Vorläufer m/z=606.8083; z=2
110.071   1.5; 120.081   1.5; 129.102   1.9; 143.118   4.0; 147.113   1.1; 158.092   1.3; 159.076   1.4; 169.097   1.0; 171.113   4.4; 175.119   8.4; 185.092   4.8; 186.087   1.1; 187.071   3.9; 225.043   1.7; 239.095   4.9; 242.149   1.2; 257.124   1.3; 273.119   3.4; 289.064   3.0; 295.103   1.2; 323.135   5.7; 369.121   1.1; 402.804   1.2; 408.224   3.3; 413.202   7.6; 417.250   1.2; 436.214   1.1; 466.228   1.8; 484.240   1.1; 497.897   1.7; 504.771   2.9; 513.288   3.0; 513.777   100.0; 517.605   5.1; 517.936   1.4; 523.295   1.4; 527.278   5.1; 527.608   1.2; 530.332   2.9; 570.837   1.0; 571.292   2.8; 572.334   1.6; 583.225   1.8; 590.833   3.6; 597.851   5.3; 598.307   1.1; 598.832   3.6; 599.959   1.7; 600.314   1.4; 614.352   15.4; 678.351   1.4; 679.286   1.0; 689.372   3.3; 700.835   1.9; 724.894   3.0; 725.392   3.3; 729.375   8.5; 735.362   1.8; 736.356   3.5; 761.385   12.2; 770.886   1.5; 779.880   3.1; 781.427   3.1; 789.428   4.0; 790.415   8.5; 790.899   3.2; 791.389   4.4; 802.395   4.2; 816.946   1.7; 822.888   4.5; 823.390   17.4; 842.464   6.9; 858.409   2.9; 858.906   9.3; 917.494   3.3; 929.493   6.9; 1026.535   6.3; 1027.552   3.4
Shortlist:
1. ADPSLN[+0.9840]PEQLK, secure, 99%
Matched intensity: 45%; Bonds covered: 7 of 10; Organism: Homo sapiens; Neutral mass: 1211.602 Da
Explained peaks: 513.777 -> y9^2; 614.352 -> y5; 729.375 -> y6; 413.202 -> int. DPSL; 929.493 -> y8; 842.464 -> y7; 185.092 -> int. PS; 187.071 -> b2; 504.771 -> y9-H2O^2; 571.292 -> y10^2; 129.102 -> y1-H2O; 466.228 -> b5-H2O; 159.076 -> a2; 242.149 -> int. QL; 147.113 -> y1; 484.240 -> b5; 679.286 -> b7-NH3

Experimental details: This one is from Homo sapiens. The enzyme used for digestion was trypsin. Frag. method: HCD.